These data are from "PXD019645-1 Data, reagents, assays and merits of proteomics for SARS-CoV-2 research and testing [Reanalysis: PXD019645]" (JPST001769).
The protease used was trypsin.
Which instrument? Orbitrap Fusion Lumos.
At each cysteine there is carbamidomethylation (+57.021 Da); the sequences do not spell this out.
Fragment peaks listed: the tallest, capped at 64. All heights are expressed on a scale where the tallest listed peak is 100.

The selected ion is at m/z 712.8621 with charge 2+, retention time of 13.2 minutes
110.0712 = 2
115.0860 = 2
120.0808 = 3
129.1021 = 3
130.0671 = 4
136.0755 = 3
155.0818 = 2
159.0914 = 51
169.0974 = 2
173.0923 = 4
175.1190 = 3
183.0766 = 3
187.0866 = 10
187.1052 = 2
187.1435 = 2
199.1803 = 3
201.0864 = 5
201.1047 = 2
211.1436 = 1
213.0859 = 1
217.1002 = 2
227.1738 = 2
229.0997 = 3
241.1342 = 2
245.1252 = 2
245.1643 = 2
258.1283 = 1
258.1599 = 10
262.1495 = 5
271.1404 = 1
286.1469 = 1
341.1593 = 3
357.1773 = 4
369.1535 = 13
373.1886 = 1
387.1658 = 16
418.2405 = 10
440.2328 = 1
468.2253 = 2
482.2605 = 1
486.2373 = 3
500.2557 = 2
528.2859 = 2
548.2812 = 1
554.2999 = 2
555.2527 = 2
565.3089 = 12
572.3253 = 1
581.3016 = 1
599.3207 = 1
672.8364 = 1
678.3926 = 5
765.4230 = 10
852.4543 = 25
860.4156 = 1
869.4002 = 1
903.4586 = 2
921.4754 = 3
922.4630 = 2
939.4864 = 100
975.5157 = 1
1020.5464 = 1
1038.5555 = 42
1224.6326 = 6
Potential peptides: {"EAWVSSSLFGVSR": "99%"}
Theoretical neutral mass: 1423.7096 Da
Explained intensity: 79%
Bond coverage: 10 of 12
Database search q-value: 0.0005
Order not shown by the fragments: E1-A2, G10-V11
Ions assigned:
immonium F: 120.0808
immonium W: 159.0914
a2: 173.0923
y1: 175.1190
b2-H2O: 183.0766
b2: 201.0864
y2-NH3: 245.1252
y2: 262.1495
b3-H2O: 369.1535
int. WVS: 373.1886
b3: 387.1658
y4: 418.2405
b4-H2O: 468.2253
b4: 486.2373
y5-NH3: 548.2812
b5-H2O: 555.2527
y5: 565.3089
y6: 678.3926
y7: 765.4230
y8: 852.4543
b8: 860.4156
y9-H2O: 921.4754
y9-NH3: 922.4630
y9: 939.4864
y10-H2O: 1020.5464
y10: 1038.5555
y11: 1224.6326